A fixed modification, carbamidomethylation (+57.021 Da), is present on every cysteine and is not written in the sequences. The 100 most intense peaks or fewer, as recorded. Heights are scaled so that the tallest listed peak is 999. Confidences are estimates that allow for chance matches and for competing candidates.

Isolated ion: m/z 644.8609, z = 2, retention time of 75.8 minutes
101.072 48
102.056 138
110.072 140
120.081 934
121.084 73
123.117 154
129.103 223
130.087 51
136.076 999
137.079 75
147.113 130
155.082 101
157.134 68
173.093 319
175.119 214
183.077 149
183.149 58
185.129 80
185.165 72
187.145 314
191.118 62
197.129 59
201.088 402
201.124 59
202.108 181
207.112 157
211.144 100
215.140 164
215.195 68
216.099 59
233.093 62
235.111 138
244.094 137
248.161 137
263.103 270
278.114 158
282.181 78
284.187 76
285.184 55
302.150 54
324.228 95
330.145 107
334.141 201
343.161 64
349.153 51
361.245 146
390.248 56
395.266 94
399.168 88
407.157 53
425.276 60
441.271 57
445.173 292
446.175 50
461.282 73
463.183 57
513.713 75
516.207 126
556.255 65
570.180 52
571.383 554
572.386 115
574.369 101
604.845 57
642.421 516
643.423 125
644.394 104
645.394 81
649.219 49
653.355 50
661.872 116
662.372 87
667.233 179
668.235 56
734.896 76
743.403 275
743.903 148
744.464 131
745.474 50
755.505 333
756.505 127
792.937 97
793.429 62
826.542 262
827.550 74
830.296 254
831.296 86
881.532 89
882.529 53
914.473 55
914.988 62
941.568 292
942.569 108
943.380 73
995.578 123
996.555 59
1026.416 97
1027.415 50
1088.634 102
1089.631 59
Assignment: EAFDALAPIITK
Certainty: very strong, 99%
Competing matches: none found
Modified residues: none
Mass error: -0.2 ppm
Matched intensity: 46%
Backbone bonds with an ion: 9 of 11
Organism: Ectocarpus siliculosus
Order not shown by the fragments: E1-A2, P8-I9
Fragment annotation:
y1+	147.113
y2+	248.161
y3+	361.245
y5+	571.383
y6+	642.421
y7+	755.505
y8+	826.542
y9+	941.568
y10+	1088.634
b2+	201.088
b4+	463.183
y1-H2O+	129.103
y1-NH3+	130.087
b2-H2O+	183.077
b3-H2O+	330.145
b4-H2O+	445.173
b5-H2O+	516.207
a1+	102.056
a2+	173.093
internal LAP	282.181
internal PII	324.228
internal AFD	334.141
internal LAPI	395.266
internal PIIT	425.276
imm(F)	120.081
imm(F) 13C	121.084
b4-H2O+ 13C	446.175
y5+ 13C	572.386
y6+ 13C	643.423
y7+ 13C	756.505
y8+ 13C	827.550
y9+ 13C	942.569
y10+ 13C	1089.631

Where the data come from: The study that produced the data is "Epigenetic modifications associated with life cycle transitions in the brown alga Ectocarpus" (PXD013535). This one is from Ectocarpus siliculosus. Proteolytic enzyme: trypsin. MS instrument: Q Exactive HF-X | fragmentation: HCD.